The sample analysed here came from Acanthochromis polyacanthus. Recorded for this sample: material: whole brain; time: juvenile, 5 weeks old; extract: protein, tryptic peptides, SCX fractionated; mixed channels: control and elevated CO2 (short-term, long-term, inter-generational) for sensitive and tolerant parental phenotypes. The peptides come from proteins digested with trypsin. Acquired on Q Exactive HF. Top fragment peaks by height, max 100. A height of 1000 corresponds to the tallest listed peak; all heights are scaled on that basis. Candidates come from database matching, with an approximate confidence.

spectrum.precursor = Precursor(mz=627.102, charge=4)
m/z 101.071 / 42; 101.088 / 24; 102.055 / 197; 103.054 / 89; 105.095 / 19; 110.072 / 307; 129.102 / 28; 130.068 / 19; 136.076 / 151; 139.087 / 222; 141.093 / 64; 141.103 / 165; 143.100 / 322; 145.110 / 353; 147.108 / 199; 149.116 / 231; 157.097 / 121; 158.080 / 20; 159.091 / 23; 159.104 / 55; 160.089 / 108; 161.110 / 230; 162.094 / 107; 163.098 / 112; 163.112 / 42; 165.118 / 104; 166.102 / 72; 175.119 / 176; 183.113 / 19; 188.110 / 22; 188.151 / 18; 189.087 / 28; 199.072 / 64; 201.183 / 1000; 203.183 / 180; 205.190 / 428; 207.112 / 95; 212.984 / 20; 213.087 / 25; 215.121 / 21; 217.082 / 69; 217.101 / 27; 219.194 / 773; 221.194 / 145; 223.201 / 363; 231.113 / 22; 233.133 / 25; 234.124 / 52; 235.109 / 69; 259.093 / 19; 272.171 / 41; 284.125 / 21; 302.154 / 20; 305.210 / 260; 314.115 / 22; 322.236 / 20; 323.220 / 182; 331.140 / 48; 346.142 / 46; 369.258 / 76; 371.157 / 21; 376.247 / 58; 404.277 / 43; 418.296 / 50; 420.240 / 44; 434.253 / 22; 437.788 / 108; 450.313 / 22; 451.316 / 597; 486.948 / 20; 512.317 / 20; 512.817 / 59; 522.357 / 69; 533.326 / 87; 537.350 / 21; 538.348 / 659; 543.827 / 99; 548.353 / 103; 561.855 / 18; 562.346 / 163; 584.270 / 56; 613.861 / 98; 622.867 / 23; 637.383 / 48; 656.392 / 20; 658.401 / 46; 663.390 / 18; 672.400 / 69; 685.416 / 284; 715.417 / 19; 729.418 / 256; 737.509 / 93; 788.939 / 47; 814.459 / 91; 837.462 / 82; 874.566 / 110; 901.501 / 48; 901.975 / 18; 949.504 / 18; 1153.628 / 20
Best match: (itraq8)-K(itraq8)HPDASVNFSEFSK(itraq8)
Conf.: 99%
Molecular formula: C92[13C]21H177N28[15N]3O32; Theoretical neutral mass: 2504.3792 Da; Matched intensity: 31%; Backbone bonds with an ion: 10 of 13; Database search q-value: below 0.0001; Observed mass: 2504.379 Da; Stretches of unproven order: P3-D4, A5-S6, F9-S10
Ion assignments:
451.316  y1
538.348  y2
685.416  y3
814.459  y4
737.509  b1
369.258  b1++
874.566  b2
437.788  b2++
543.827  b4++
622.867  b6++
672.400  b7++
729.418  b8++
613.861  b6-H2O++
663.390  b7-H2O++
837.462  b10-H2O++
901.975  b11-H2O++
284.125  internal-PDA
371.157  internal-PDAS
584.270  internal-PDASVN
102.055  Imm-E
110.072  Imm-H
305.210  tag ion